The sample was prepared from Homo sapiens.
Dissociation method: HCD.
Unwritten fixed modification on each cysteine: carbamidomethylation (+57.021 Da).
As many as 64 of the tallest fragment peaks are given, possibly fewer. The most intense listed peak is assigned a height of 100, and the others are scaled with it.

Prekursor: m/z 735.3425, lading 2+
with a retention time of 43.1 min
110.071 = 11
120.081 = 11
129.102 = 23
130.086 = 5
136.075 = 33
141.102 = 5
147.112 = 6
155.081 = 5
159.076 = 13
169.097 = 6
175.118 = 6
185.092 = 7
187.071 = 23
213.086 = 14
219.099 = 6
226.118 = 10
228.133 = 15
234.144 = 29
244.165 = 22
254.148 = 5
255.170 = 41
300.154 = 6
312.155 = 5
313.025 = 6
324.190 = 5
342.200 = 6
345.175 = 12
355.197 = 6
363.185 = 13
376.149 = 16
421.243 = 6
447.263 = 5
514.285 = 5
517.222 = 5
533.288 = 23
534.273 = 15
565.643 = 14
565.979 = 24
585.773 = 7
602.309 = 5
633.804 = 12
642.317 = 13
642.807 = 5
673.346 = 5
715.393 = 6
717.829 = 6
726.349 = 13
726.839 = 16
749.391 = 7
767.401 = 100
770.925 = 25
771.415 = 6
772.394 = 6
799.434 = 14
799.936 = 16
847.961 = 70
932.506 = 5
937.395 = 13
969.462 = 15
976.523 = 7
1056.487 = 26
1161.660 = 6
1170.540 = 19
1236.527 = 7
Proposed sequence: GELNSSDPHGIESK - 99%
Molecular formula: C60H96N18O25
Theoretical neutral mass: 1468.6794 Da
Share of listed intensity explained: 50%
Measured neutral mass: 1468.670 Da
Order not fixed by the main ion series: G1-E2, S6-D7, P8-H9, G10-I11
Interpreted peaks: 767.401 = y7, 234.144 = y2, 1056.487 = y10, 533.288 = y5, 129.102 = y1-H2O, 187.071 = b2, 1170.540 = y11, 726.839 = p-NH3²⁺, 969.462 = y9, 228.133 = internal LN, 213.086 = internal DP, 363.185 = y3, 726.349 = p-H2O²⁺, 642.317 = y12²⁺, 937.395 = b9, 159.076 = a2, 345.175 = y3-H2O, 633.804 = y12-NH3²⁺, 110.071 = imm(H), 585.773 = y11²⁺, 185.092 = internal DP-CO, 749.391 = y7-H2O, 1236.527 = b12, 147.112 = y1, 300.154 = b3, 130.086 = y1-NH3